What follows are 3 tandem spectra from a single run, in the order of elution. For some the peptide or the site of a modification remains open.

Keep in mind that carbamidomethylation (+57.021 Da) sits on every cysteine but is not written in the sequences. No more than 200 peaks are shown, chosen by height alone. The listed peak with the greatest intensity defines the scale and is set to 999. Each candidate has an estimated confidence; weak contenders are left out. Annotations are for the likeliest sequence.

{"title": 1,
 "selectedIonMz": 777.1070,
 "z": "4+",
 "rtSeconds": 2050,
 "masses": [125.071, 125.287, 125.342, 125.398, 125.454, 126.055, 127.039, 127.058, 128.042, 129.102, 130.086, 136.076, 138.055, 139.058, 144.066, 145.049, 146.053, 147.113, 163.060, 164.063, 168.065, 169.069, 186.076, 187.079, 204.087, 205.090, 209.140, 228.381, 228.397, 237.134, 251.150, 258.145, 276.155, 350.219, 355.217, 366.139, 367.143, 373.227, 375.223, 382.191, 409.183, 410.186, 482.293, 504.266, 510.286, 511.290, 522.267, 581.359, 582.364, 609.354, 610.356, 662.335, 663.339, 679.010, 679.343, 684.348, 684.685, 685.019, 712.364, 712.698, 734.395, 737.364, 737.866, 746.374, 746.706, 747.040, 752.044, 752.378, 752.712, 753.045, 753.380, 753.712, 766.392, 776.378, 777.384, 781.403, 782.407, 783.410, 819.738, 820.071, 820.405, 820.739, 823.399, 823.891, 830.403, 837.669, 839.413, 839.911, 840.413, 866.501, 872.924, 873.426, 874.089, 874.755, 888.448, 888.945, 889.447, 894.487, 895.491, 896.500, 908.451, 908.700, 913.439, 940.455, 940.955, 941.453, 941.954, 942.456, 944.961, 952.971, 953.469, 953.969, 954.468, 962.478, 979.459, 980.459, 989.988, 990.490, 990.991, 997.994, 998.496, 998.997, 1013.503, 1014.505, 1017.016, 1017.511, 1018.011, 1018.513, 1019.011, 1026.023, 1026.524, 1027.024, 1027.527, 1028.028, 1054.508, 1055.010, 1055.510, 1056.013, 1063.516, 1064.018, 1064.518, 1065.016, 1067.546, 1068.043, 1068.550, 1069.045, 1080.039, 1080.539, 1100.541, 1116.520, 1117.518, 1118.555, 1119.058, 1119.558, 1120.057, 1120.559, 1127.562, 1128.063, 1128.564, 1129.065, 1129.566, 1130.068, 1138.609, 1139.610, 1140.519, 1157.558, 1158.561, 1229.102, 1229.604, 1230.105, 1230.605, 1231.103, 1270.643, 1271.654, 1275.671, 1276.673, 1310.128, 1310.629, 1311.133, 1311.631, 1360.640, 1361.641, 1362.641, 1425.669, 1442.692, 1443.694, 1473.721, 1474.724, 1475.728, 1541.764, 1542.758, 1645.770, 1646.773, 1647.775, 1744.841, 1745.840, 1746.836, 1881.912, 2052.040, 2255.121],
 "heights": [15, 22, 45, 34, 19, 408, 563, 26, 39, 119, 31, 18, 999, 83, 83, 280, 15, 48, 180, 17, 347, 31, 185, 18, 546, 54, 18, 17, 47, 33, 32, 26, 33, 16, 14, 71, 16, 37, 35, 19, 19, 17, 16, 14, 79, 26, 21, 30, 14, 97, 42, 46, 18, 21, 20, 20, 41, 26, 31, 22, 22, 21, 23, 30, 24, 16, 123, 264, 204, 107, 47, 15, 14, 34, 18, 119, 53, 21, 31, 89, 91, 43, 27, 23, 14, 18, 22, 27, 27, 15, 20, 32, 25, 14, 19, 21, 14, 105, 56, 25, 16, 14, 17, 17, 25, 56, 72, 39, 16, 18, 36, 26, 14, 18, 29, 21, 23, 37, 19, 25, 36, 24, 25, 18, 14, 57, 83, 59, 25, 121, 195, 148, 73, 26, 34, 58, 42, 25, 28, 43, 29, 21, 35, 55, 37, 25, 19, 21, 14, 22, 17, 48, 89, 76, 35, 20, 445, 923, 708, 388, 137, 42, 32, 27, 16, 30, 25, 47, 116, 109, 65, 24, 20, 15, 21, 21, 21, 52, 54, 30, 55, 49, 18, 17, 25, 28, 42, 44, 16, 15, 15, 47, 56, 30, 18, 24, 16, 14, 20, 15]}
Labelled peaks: 147.113 -> y1 +K; 276.155 -> y2 +E; 375.223 -> y3 +V; 662.335 -> y6 +GTE; 1157.558 -> y10; 1270.643 -> y11 +L; 1442.692 -> y13 +GD; 839.911 -> y15^2 +HV; 373.227 -> b3 +KMI; 510.286 -> b4 +H; 609.354 -> b5 +V; 781.403 -> b7 +GD; 894.487 -> b8 +L; 1138.609 -> b10 +PF; 1275.671 -> b11 +H; 888.448 -> b16^2; 952.971 -> b17^2 +E; 129.102 -> y1-18; 130.086 -> y1-17; 258.145 -> y2-18; 953.469 -> y17-17^2; 482.293 -> a4; 581.359 -> a5; 138.055 -> oxonium HexNAc fragment; 144.066 -> oxonium HexNAc fragment; 168.065 -> oxonium HexNAc-2H2O; 186.076 -> oxonium HexNAc-H2O; 204.087 -> oxonium HexNAc; 366.139 -> oxonium HexHexNAc; 684.348 -> Y0^3; 752.044 -> Y1^3; 819.738 -> Y2^3; 1026.023 -> Y0^2; 1127.562 -> Y1^2; 1229.102 -> Y2^2; 1310.128 -> Y3^2; 209.140 -> int. HV-28; 237.134 -> int. HV; 251.150 -> int. IH; 350.219 -> int. IHV; 382.191 -> int. MIH; 409.183 -> int. HVGD; 139.058 -> oxonium HexNAc fragment M+1; 169.069 -> oxonium HexNAc-2H2O M+1; 187.079 -> oxonium HexNAc-H2O M+1; 205.090 -> oxonium HexNAc M+1; 367.143 -> oxonium HexHexNAc M+1; 511.290 -> b4 M+1; 582.364 -> a5 M+1; 610.356 -> b5 M+1; 663.339 -> y6 M+1; 684.685 -> Y0^3 M+1; 685.019 -> Y0^3 M+2; 752.378 -> Y1^3 M+1; 752.712 -> Y1^3 M+2; 753.045 -> Y1^3 M+3; 782.407 -> b7 M+1; 783.410 -> b7 M+2; 820.071 -> Y2^3 M+1; 820.405 -> Y2^3 M+2; 820.739 -> Y2^3 M+3; 840.413 -> y15^2 M+1; 888.945 -> b16^2 M+1; 889.447 -> b16^2 M+2; 895.491 -> b8 M+1; 896.500 -> b8 M+2; 953.969 -> y17-17^2 M+1; 954.468 -> y17-17^2 M+2; 1026.524 -> Y0^2 M+1; 1027.024 -> Y0^2 M+2; 1027.527 -> Y0^2 M+3; 1128.063 -> Y1^2 M+1; 1128.564 -> Y1^2 M+2; 1129.065 -> Y1^2 M+3; 1139.610 -> b10 M+1; 1158.561 -> y10 M+1; 1229.604 -> Y2^2 M+1; 1230.105 -> Y2^2 M+2; 1230.605 -> Y2^2 M+3; 1271.654 -> y11 M+1; 1276.673 -> b11 M+1; 1310.629 -> Y3^2 M+1; 1311.133 -> Y3^2 M+2; 1311.631 -> Y3^2 M+3; 1443.694 -> y13 M+1
Proposed peptide: KMIHVGDLPFHN(HexNAc2Hex4)GTEVEK, 0.90
Precursor mass error: -0.6 ppm | Share of listed intensity explained: 65% | Neutral mass: 3104.399 Da

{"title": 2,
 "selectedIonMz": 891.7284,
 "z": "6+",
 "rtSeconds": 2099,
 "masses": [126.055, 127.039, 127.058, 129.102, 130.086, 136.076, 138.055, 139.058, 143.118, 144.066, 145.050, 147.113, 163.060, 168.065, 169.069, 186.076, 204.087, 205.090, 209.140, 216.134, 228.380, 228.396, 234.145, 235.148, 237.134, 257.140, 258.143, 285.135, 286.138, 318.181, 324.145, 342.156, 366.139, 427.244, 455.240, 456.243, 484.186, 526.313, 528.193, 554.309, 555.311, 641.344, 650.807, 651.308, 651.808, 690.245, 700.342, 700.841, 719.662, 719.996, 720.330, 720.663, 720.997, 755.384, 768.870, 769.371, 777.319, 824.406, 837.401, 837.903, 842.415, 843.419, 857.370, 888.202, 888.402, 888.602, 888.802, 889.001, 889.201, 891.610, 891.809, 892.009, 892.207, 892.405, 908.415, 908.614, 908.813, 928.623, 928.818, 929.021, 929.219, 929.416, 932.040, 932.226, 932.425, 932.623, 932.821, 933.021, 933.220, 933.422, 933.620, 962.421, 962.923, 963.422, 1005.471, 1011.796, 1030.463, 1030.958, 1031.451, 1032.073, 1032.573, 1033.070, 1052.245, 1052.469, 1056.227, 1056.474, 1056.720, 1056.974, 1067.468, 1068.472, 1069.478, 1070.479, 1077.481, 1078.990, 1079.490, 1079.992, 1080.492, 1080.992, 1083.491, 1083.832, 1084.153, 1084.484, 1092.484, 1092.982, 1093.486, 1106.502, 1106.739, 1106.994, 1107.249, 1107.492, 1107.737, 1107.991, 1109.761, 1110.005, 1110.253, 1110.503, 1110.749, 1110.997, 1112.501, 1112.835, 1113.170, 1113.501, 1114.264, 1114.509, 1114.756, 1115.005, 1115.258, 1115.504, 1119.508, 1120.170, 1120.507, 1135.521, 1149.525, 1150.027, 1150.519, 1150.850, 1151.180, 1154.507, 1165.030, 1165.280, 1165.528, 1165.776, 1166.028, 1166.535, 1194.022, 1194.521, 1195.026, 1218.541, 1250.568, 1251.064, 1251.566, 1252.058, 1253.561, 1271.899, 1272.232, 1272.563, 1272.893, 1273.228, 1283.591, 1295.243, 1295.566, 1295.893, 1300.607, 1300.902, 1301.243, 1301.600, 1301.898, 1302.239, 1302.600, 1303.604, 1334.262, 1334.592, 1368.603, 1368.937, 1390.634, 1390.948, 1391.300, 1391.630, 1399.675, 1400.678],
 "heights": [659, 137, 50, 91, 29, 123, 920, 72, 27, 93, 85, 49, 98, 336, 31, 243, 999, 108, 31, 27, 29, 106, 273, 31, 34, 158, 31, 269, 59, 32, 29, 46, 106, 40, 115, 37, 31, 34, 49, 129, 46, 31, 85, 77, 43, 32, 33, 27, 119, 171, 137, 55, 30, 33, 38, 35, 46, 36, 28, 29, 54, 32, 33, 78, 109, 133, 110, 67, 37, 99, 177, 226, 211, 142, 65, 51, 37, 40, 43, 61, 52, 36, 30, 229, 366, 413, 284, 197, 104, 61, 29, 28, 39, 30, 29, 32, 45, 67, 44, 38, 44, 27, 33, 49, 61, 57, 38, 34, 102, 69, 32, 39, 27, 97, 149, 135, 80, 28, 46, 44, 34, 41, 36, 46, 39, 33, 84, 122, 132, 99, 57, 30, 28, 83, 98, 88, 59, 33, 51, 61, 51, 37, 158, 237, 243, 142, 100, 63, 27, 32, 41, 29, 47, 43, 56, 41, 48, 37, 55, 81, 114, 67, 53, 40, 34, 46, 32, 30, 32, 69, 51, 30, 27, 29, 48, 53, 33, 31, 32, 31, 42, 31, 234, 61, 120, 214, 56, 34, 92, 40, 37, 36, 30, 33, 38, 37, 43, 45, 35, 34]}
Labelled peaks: no assignments
Proposed peptide: none found
Neutral mass: 5344.327 Da

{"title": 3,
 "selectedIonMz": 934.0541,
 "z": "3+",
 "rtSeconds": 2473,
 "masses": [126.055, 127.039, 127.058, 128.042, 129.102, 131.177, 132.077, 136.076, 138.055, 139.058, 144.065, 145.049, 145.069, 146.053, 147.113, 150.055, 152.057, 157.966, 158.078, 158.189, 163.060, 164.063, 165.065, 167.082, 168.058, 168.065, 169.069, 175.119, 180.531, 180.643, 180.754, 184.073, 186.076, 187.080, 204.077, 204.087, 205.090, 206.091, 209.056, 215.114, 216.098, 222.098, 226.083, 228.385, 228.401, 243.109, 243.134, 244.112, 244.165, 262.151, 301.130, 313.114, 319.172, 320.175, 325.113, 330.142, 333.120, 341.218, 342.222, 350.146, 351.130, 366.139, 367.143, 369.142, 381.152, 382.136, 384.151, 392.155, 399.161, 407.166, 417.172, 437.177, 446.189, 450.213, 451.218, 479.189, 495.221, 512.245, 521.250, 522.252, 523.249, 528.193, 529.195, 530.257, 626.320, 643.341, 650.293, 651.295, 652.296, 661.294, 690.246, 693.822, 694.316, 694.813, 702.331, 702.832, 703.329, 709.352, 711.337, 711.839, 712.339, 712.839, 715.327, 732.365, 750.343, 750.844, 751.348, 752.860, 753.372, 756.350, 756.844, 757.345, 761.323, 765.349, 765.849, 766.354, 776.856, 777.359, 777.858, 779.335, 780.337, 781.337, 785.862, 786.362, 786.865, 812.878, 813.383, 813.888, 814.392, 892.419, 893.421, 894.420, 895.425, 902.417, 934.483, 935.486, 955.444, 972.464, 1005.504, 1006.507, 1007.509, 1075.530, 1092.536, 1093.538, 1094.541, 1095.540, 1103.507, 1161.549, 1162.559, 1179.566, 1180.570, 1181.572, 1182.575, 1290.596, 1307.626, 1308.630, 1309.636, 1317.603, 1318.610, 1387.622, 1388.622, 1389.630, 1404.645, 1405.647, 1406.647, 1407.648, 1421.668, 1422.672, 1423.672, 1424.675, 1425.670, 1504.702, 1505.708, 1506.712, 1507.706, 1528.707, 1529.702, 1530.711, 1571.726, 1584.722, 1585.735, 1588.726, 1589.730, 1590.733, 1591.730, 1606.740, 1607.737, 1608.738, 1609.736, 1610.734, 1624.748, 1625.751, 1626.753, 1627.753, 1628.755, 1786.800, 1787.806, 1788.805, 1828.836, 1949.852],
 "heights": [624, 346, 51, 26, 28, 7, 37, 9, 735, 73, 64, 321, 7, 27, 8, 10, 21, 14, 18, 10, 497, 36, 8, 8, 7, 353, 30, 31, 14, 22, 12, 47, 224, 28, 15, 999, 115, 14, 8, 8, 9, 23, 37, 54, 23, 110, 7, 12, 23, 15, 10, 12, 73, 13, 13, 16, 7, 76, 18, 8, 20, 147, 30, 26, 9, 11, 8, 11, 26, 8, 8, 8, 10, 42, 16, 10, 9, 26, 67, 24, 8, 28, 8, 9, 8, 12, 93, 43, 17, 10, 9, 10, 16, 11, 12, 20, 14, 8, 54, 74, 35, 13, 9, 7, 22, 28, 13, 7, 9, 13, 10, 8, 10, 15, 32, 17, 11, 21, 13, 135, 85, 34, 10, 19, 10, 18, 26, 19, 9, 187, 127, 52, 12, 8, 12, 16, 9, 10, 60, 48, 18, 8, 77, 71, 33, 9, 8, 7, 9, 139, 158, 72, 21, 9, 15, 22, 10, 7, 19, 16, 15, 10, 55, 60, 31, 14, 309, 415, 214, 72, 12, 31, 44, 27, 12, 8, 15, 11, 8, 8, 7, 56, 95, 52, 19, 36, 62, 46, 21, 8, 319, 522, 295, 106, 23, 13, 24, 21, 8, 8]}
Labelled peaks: 175.119 -> y1 +R; 262.151 -> y2 +S; 319.172 -> y3 +G; 450.213 -> y4 +M; 521.250 -> y5 +A; 650.293 -> y6 +E; 779.335 -> y7 +E; 892.419 -> y8 +L; 1005.504 -> y9 +I; 1092.536 -> y10 +S; 1179.566 -> y11 +S; 1307.626 -> y12 +Q; 243.109 -> b2 +NQ; 330.142 -> b3 +S; 643.341 -> b6 +SIL; 226.083 -> b2-17; 313.114 -> b3-17; 399.161 -> b4-18; 512.245 -> b5-18; 138.055 -> oxonium HexNAc fragment; 144.065 -> oxonium HexNAc fragment; 168.065 -> oxonium HexNAc-2H2O; 186.076 -> oxonium HexNAc-H2O; 204.087 -> oxonium HexNAc; 366.139 -> oxonium HexHexNAc; 528.193 -> oxonium Hex2HexNAc; 711.337 -> Y0^2; 812.878 -> Y1^2; 1421.668 -> Y0; 1624.748 -> Y1; 216.098 -> int. QS; 243.134 -> int. LE; 139.058 -> oxonium HexNAc fragment M+1; 145.069 -> oxonium HexNAc fragment M+1; 169.069 -> oxonium HexNAc-2H2O M+1; 187.080 -> oxonium HexNAc-H2O M+1; 205.090 -> oxonium HexNAc M+1; 206.091 -> oxonium HexNAc M+2; 244.112 -> b2 M+1; 320.175 -> y3 M+1; 367.143 -> oxonium HexHexNAc M+1; 451.218 -> y4 M+1; 522.252 -> y5 M+1; 529.195 -> oxonium Hex2HexNAc M+1; 651.295 -> y6 M+1; 652.296 -> y6 M+2; 711.839 -> Y0^2 M+1; 712.339 -> Y0^2 M+2; 712.839 -> Y0^2 M+3; 780.337 -> y7 M+1; 781.337 -> y7 M+2; 813.383 -> Y1^2 M+1; 813.888 -> Y1^2 M+2; 814.392 -> Y1^2 M+3; 893.421 -> y8 M+1; 894.420 -> y8 M+2; 895.425 -> y8 M+3; 1006.507 -> y9 M+1; 1007.509 -> y9 M+2; 1093.538 -> y10 M+1; 1094.541 -> y10 M+2; 1095.540 -> y10 M+3; 1180.570 -> y11 M+1; 1181.572 -> y11 M+2; 1182.575 -> y11 M+3; 1308.630 -> y12 M+1; 1309.636 -> y12 M+2; 1422.672 -> Y0 M+1; 1423.672 -> Y0 M+2; 1424.675 -> Y0 M+3; 1625.751 -> Y1 M+1; 1626.753 -> Y1 M+2; 1627.753 -> Y1 M+3
Proposed peptide: N(HexNAc2Hex6)QSSILEEAMGSR, 0.90
Precursor mass error: +1.1 ppm | Share of listed intensity explained: 65% | Neutral mass: 2799.140 Da

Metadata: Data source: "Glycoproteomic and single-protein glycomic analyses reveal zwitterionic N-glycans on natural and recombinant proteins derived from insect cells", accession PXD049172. Species listed for the study: Spodoptera frugiperda and Trichoplusia ni. Protease: trypsin. Spectrometer: Orbitrap Exploris 480.